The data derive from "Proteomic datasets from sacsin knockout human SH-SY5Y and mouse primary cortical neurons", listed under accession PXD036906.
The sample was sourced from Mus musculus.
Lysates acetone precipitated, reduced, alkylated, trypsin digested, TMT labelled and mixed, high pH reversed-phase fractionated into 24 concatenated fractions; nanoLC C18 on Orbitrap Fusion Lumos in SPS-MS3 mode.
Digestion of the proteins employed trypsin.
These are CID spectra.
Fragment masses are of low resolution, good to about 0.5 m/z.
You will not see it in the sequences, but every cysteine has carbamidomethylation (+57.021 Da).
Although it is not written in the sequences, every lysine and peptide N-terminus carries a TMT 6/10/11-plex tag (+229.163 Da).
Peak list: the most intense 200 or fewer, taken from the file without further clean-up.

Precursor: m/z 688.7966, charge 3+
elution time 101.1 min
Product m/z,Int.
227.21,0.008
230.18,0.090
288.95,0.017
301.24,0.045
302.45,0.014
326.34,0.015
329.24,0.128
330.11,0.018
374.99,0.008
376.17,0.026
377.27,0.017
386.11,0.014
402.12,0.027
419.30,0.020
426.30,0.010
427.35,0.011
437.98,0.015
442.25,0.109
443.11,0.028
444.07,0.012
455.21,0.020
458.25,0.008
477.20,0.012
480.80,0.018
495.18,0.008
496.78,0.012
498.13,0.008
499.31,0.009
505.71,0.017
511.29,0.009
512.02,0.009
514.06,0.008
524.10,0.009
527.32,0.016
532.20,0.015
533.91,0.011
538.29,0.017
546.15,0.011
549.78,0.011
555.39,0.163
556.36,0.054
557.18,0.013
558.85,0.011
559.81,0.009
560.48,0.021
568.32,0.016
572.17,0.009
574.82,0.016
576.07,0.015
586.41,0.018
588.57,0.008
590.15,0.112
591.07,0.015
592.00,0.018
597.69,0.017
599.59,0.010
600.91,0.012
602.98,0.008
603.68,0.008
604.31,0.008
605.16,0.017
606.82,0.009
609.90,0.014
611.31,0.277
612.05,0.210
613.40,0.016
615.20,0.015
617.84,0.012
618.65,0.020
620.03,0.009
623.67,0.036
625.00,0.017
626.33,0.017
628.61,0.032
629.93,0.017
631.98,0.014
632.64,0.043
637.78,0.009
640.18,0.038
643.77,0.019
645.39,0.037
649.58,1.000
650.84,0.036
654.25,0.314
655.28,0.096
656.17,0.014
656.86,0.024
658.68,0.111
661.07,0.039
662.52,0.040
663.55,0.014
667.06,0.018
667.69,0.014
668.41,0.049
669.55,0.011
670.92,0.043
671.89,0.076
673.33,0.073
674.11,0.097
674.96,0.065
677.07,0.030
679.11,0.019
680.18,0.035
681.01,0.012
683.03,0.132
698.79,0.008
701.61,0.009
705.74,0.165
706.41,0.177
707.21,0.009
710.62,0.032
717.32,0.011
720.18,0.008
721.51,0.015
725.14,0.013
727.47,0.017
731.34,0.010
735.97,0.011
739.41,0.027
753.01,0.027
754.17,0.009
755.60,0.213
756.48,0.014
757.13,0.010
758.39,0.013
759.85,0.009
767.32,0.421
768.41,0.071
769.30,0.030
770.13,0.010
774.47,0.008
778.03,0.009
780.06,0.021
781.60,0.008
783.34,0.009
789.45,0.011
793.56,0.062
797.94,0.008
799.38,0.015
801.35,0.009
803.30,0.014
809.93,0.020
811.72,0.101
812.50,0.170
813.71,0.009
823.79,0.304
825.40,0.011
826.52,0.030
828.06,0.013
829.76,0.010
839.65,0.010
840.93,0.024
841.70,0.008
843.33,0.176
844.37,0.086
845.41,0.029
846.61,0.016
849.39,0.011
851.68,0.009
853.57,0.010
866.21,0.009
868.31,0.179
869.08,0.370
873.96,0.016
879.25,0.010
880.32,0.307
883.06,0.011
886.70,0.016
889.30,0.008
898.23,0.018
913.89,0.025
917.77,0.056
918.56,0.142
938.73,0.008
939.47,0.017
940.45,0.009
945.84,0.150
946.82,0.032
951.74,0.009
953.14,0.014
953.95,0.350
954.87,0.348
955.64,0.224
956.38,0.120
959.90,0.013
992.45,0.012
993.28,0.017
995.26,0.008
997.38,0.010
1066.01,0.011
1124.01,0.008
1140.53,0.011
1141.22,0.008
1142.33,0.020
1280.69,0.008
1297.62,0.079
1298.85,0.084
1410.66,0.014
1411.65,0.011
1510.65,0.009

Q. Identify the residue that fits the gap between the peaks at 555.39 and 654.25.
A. Between the peaks lies a gap of 98.86, matching valine (V), for which the residue mass is 99.07.

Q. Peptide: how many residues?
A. 14 amino acid residues.

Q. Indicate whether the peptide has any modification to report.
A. Nope.

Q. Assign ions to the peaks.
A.
- y5, 645.39
- y7 +PT, 843.33
- y9 +PK, 1297.62
- y9 2+, 649.58
- y10 2+ +L, 706.41
- y11 2+ +V, 755.60
- y12 2+ +L, 812.50
- y13 2+ +L, 868.31
- b1 +V, 329.24
- b2 +L, 442.25
- b3 +L, 555.39
- b4 +V, 654.25
- b7 2+ +LPK, 611.31
- b9 2+ +PT, 710.62
- b11 2+ +LI, 823.79
- b12 2+ +I, 880.32
- b13 2+ +M, 945.84
- y3-NH3, 402.12
- b8-H2O 2+, 650.84
- a1, 301.24
- a5, 739.41
- b5 or b10 2+, 767.32
- precursor-H2O 3+, 683.03
- b2 M+1, 443.11
- b3 M+1, 556.36
- b4 M+1, 655.28
- y7 M+1, 844.37

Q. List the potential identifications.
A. VLLVLPKPTLIIMR (99%)

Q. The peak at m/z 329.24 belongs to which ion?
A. Ion: b1. m/z: 329.24. Corresponds to the first residue (V), charge 1+.

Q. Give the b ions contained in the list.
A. b1, b2, b3, b4, b7, b9, b11, b12 and b13.

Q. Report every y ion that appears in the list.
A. y5, y7, y9, y10, y11, y12 and y13.

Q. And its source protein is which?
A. SLIT-ROBO Rho GTPase-activating protein 2 (Srgap2, Q91Z67), residues 604 to 617.